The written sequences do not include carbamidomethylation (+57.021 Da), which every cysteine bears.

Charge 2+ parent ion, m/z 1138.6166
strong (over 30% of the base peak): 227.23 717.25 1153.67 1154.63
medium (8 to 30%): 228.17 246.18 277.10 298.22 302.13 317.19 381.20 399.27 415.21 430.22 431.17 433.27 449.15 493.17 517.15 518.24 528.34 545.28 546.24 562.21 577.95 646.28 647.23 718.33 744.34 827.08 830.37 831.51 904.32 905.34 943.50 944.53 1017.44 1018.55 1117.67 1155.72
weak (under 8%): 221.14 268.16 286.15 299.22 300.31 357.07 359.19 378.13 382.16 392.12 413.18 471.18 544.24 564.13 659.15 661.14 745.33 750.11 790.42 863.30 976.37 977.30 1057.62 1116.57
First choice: IIATFEDGEFPLLLATDIAAR (confident, 99%)
Mods: none | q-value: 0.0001 | From protein: Probable ATP-dependent RNA helicase YfmL (yfmL, O34750) | Position in protein: 283-303 | Order not fixed by the main ion series: E6-D7, G8-E9, P11-L12, A20-R21
Annotated peaks: 227.23 = b2; 246.18 = y2; 298.22 = b3; 317.19 = y3; 381.20 = b4-18; 399.27 = b4; 413.18 = y4-17; 430.22 = y4; 518.24 = a5; 528.34 = b5-18; 545.28 = y5; 546.24 = b5; 646.28 = y6; 647.23 = y6 M+1; 717.25 = y7; 718.33 = y7 M+1; 790.42 = b7; 830.37 = y8; 943.50 = y9; 976.37 = b9; 1153.67 = y11

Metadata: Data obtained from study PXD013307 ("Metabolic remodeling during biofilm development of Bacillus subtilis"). This sample is of Bacillus subtilis subsp. subtilis NCIB 3610 = ATCC 6051 = DSM 10 origin. Sample details: strain: NCIB 3610; material: pellicle biofilm cells; time: 28 h. Enzyme: trypsin. For these spectra the fragmentation method was HCD. Fragment tolerance: 0.5 m/z.